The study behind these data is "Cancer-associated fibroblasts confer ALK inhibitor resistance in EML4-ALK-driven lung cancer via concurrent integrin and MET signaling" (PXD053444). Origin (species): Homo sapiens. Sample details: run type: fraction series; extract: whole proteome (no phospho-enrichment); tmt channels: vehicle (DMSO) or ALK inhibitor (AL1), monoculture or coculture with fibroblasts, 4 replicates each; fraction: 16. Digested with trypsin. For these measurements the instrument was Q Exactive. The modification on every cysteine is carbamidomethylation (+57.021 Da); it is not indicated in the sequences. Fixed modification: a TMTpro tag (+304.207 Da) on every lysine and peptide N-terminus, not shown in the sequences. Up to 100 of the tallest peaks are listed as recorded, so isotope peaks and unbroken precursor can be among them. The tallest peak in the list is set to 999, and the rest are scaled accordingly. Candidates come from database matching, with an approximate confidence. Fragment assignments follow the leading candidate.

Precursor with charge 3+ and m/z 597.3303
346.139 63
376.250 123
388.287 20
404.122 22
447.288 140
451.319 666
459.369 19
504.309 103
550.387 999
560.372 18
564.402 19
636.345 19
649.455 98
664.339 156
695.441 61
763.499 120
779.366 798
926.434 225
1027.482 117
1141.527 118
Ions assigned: 451.319 is y1; 550.387 is y2; 649.455 is y3; 763.499 is y4; 376.250 is b1; 447.288 is b2; 504.309 is b3; 664.339 is b4; 779.366 is b5; 926.434 is b6; 1027.482 is b7; 1141.527 is b8; 636.345 is a4; 404.122 is internal AGCD
ID: AAGCDFTNVVK [high, 99%]
Molecular formula: C66[13C]14H130N16[15N]4O23S | Precursor mass error: +0.1 ppm | Intensity explained: 95% | Bonds covered: 10 of 10 | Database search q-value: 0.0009 | Protein match: 2-iminobutanoate/2-iminopropanoate deaminase (RIDA, P52758) | Organism: Homo sapiens | Precursor neutral mass: 1788.969 Da